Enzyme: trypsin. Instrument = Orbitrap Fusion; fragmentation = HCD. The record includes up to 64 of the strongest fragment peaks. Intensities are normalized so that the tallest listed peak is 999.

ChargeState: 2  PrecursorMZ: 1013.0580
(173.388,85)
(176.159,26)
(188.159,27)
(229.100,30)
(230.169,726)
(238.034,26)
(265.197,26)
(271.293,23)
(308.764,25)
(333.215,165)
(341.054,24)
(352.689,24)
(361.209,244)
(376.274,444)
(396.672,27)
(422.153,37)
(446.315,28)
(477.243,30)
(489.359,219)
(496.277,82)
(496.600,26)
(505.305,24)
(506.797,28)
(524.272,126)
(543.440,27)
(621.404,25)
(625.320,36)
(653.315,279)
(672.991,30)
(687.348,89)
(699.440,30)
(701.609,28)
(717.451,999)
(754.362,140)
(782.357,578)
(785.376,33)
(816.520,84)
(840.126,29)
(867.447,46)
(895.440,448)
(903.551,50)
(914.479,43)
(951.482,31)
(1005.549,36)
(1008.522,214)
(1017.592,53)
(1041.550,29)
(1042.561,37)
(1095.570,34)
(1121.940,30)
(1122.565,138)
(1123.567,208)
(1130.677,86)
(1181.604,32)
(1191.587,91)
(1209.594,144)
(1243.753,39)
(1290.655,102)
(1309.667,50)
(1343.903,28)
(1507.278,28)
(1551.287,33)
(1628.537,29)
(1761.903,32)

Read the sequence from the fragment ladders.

A neutral mass of 2024.101 Da follows from the precursor at m/z 1013.0580 with charge 2+.

The y ions, taken from the C-terminus, build up from water plus a proton (19.018):
y1 376.274: +357.256 = K(+229.16)
y2 489.359: +113.085 = L/I
y4 717.451: +228.092 = a gap that could be D + L/I, or E + V, or M + P, or N + N
y5 816.520: +99.069 = V
y6 903.551: +87.031 = S
y7 1017.592: +114.041 = N
y8 1130.677: +113.085 = L/I
y9 1243.753: +113.076 = L/I
Last y ion to MH+: 781.36 = an open gap

Beginning at a proton (1.007), read the b ions from the N-terminus:
b1 361.209: +360.202 = M with the terminal +229.16
b2 524.272: +163.063 = Y
b3 653.315: +129.043 = E
b4 782.357: +129.042 = E
b5 895.440: +113.083 = L/I
b6 1008.522: +113.082 = L/I
b7 1122.565: +114.043 = N
b8 1209.594: +87.029 = S

Result: (tmt)-MYEELLNSV[228.092]LK(tmt), incomplete where a mass is shown. L is written for L/I.

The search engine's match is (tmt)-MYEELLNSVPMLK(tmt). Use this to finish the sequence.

228.092 = PM (calculated 228.093)
The peptide's calculated mass is 2024.109 Da.

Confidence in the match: 0.99
Matched peaks: internal-PM at 229.100, whole tag at 230.169, a1 at 333.215, b1 at 361.209, y1 at 376.274, internal-YEE at 422.153, y2 at 489.359, a2 at 496.277, b2 at 524.272, a3 at 625.320, b3 at 653.315, y4-H2O at 699.440, y4 at 717.451, a4 at 754.362, b4 at 782.357, y5 at 816.520, a5 at 867.447, b5 at 895.440, y6 at 903.551, b6 at 1008.522, y7 at 1017.592, b7 at 1122.565, y8 at 1130.677, a8 at 1181.604, b8-H2O at 1191.587, b8 at 1209.594, y9 at 1243.753, b9-H2O at 1290.655